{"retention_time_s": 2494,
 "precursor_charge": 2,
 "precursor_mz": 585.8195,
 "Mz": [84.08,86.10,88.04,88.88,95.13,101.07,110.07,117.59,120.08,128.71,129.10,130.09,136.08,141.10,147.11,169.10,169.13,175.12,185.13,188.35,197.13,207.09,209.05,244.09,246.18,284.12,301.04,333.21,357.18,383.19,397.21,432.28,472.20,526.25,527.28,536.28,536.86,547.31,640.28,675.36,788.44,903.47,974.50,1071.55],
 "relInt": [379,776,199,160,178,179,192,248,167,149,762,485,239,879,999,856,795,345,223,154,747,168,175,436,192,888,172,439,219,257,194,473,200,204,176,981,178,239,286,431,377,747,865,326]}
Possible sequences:
  VPADLQDVSVK, probability 0.99
PTMs: none
Calculated monoisotopic mass: 1169.6292 Da
Share of listed intensity explained: 82%
Backbone bonds with an ion: 10 of 10
Species: Nitrospira moscoviensis
Precursor neutral mass: 1169.624 Da
Fragment ions: [(147.11, "y1"), (246.18, "y2"), (333.21, "y3"), (432.28, "y4"), (547.31, "y5"), (675.36, "y6"), (788.44, "y7"), (903.47, "y8"), (974.50, "y9"), (1071.55, "y10"), (536.28, "y10 2+"), (197.13, "b2"), (383.19, "b4"), (129.10, "y1-H2O"), (130.09, "y1-NH3"), (527.28, "y10-H2O 2+"), (169.13, "a2"), (141.10, "int(PA-CO)"), (169.10, "int(PA)"), (244.09, "int(QD)"), (284.12, "int(PAD)"), (357.18, "int(DLQ)"), (397.21, "int(PADL)"), (472.20, "int(DLQD)"), (84.08, "immonium K-NH3"), (86.10, "immonium L/I"), (88.04, "immonium D"), (101.07, "immonium Q")]

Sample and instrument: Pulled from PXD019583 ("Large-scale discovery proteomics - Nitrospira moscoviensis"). The sample is from Nitrospira moscoviensis. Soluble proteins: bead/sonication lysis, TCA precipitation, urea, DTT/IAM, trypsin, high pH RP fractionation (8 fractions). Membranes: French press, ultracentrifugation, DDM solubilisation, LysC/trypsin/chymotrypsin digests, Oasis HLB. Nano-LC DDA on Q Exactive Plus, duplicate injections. Conditions of this sample: run type: fraction series; strain: M-1; genome: NZ_CP011801.1; material: cells; medium: NOB mineral salts medium with nitrite; setting: membrane bioreactor, steady state; extract: soluble protein fraction, high pH reversed-phase fractionated; fraction: high pH fraction 2. Protease for the digest: trypsin.